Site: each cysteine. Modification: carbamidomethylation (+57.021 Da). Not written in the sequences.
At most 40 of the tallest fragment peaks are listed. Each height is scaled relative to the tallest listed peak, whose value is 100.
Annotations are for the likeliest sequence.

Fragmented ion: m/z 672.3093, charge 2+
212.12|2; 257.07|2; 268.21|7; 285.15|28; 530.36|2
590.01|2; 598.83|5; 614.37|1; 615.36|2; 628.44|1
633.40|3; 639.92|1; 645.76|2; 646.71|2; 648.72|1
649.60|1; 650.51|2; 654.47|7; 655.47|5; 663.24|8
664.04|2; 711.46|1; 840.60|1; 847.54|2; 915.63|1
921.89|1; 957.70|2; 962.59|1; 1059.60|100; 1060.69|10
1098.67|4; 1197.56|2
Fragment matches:
ion	m/z
y5	633.40
y7	847.54
y9	1059.60
y9^2	530.36
y10^2	598.83
b2	285.15
b9	1098.67
b10	1197.56
y5-H2O	615.36
b2-NH3	268.21
precursor-H2O^2	663.24
y9 13C	1060.69
Assignment: FHPDVDEEEVK [secure]
Theoretical neutral mass: 1342.6041 Da | Precursor mass error: -0.0 ppm | Share of listed intensity explained: 81% | Bond coverage: 6 of 10 | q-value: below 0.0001 | Protein's organism: Staphylococcus aureus | Neutral mass: 1342.604 Da | Stretches of unproven order: P3-D4, V5-D6

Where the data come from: Origin (species): Staphylococcus aureus subsp. aureus str. Newman. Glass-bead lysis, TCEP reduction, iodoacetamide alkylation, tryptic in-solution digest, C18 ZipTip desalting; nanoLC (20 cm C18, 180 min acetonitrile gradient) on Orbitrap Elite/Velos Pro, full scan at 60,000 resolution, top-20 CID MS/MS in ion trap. Cleaved with trypsin. The data were collected using CID fragmentation. The fragment scans are low resolution (about ±0.5 m/z).